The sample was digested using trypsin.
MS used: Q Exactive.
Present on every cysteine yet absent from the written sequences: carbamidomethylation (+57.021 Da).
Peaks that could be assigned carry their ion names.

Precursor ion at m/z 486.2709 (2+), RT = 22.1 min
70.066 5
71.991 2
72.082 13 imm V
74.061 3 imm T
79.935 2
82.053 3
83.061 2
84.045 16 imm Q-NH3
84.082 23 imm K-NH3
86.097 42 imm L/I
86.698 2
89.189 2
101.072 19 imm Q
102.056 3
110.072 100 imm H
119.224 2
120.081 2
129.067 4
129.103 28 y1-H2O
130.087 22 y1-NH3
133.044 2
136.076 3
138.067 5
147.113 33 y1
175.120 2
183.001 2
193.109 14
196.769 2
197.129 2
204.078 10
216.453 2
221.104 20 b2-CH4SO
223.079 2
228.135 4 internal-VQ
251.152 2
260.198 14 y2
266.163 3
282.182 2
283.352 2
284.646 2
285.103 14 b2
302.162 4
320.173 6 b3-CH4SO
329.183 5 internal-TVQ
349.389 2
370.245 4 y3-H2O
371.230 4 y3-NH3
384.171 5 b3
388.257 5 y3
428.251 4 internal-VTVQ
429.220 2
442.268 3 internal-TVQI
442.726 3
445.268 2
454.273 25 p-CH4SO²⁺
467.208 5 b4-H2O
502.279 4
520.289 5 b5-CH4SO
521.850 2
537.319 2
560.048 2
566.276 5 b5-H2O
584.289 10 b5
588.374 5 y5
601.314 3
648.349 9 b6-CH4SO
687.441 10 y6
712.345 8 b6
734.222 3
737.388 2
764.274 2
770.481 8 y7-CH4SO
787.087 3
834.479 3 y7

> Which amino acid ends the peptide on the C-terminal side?
The residue is lysine (K).

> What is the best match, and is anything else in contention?
HM(ox)VTVQIK - 99%

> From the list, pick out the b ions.
b2, b3, b5 and b6.